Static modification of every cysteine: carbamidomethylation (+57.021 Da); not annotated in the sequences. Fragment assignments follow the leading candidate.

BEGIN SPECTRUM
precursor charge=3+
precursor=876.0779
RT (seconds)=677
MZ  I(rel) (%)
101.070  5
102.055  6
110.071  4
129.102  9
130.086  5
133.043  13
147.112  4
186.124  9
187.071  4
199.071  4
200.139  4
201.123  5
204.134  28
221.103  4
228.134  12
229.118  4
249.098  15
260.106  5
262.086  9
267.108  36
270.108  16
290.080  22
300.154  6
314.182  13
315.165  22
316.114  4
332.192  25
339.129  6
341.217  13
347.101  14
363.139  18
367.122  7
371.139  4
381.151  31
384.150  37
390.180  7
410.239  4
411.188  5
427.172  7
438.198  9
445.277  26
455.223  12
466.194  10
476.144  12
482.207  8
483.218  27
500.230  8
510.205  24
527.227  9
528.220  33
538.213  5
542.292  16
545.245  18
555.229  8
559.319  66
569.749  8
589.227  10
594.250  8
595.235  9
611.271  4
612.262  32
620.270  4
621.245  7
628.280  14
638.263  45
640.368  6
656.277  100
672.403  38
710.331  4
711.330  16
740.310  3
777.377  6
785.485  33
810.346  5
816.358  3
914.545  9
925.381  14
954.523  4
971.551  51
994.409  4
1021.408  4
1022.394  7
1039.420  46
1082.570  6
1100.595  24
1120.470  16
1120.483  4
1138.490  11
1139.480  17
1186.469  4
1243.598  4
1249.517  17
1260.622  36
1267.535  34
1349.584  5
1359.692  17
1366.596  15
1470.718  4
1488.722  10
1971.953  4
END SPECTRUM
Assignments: {"147.11": "y1", "204.13": "y2", "332.19": "y3", "445.28": "y4", "559.32": "y5", "672.40": "y6", "785.49": "y7", "971.55": "y9", "1100.60": "y10", "1260.62": "y11", "1359.69": "y12", "1488.72": "y13", "267.11": "b2", "381.15": "b3", "528.22": "b4", "656.28": "b5", "810.35": "b7", "925.38": "b8", "1039.42": "b9", "1138.49": "b10", "569.75": "b10²⁺", "1267.54": "b11", "1366.60": "b12", "129.10": "y1-H2O", "130.09": "y1-NH3", "186.12": "y2-H2O", "314.18": "y3-H2O", "315.17": "y3-NH3", "542.29": "y5-NH3", "954.52": "y9-NH3", "1243.60": "y11-NH3", "1470.72": "y13-H2O", "249.10": "b2-H2O", "363.14": "b3-H2O", "510.21": "b4-H2O", "638.26": "b5-H2O", "1021.41": "b9-H2O", "1022.39": "b9-NH3", "1120.48": "b10-H2O", "1249.52": "b11-H2O", "1349.58": "b12-NH3", "102.06": "a1", "628.28": "a5", "187.07": "internal EG", "200.14": "internal IN-CO", "201.12": "internal VE-CO", "228.13": "internal IN", "229.12": "internal VE", "260.11": "internal VC", "262.09": "internal CE-CO", "270.11": "internal PGD", "290.08": "internal CE", "300.15": "internal GEL", "316.11": "internal EGE", "341.22": "internal LIN", "347.10": "internal CEG", "384.15": "internal PGDN", "390.18": "internal NFQ", "476.14": "internal CEGE", "483.22": "internal PGDNV", "612.26": "internal PGDNVE", "101.07": "imm(Q)", "110.07": "imm(H)", "133.04": "imm(C(cam))"}
Top hit: EHNFQPGDNVEVCEGELINLQGK (almost certain)
Modified residues: only the fixed ones
Calculated monoisotopic mass: 2625.2129 Da
Precursor mass error: -0.4 ppm
Backbone bonds with an ion: 19 of 22
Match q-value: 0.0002
Precursor neutral mass: 2625.212 Da
Order not fixed by the main ion series: E1-H2, P6-G7, G15-E16

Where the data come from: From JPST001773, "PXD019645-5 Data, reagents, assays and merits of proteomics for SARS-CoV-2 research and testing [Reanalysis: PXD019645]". Protease used: trypsin. The mass spectrometer used for acquisition was Orbitrap Fusion Lumos.